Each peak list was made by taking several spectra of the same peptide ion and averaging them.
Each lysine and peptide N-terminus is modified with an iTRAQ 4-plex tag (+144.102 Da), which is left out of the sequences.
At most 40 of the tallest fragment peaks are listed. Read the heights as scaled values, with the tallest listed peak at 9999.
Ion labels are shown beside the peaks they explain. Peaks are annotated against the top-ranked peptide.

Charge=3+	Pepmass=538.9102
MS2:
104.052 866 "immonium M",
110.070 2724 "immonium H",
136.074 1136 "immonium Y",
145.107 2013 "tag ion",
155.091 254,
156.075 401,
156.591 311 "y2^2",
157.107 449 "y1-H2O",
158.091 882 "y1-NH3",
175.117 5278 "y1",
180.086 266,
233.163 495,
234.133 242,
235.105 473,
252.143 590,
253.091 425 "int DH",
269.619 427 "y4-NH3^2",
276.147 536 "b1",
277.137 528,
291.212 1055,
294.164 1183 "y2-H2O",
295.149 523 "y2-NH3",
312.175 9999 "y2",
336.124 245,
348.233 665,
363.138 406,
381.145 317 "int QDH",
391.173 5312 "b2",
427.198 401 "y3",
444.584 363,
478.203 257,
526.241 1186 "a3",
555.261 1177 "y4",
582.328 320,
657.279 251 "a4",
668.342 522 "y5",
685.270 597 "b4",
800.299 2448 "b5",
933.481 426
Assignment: MDYMDFIQDHR, probability 99%
PTMs: only the fixed ones | Cleavages seen: 9 of 10 | Protein match: Glucose-1-phosphate adenylyltransferase large subunit 1, chloroplastic (ADG2, P55229) | Residues: 223-233 | Species: Arabidopsis thaliana | Order not shown by the fragments: Y3-M4

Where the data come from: Source organism: Arabidopsis thaliana. Fragmented using HCD.